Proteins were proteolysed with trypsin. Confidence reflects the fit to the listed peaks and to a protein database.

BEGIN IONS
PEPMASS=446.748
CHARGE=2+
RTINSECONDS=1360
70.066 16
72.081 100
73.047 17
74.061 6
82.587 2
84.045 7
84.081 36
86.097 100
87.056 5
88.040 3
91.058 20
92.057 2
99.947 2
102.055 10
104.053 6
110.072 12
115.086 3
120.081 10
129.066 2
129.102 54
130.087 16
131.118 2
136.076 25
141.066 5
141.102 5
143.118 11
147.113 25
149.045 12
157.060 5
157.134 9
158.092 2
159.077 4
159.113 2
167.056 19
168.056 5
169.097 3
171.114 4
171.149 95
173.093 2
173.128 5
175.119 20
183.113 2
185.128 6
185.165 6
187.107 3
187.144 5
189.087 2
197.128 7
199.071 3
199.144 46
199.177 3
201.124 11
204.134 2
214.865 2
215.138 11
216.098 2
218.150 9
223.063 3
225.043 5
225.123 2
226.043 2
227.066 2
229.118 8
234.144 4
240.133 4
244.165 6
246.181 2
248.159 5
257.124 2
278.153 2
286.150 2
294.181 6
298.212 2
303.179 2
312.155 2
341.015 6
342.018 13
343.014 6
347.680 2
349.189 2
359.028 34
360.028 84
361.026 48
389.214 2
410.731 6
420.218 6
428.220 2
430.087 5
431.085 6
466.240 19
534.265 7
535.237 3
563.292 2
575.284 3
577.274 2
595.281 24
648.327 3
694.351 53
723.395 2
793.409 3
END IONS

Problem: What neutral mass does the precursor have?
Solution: 891.481 Da; that is (m/z − 1.00728) times 2.

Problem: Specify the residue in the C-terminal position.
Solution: Arginine, written R.

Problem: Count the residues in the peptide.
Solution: It contains 7 residues.

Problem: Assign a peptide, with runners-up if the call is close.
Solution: VVVEYQR (prob. 99%)

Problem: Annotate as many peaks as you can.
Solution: [(72.08, "imm. V"), (84.05, "imm. E-H2O"), (102.06, "imm. E"), (136.08, "imm. Y"), (158.09, "y1-NH3"), (171.15, "a2"), (175.12, "y1"), (199.14, "b2"), (286.15, "y2-NH3"), (298.21, "b3"), (303.18, "y2"), (347.68, "y5^2"), (466.24, "y3"), (577.27, "y4-H2O"), (595.28, "y4"), (694.35, "y5"), (793.41, "y6")]

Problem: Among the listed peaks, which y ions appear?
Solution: y1, y2, y3, y4, y5 and y6.

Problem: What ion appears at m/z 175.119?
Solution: Assignment for m/z 175.119: y1, i.e. the last residue (R), charge 1+.

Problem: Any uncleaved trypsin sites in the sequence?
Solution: Zero.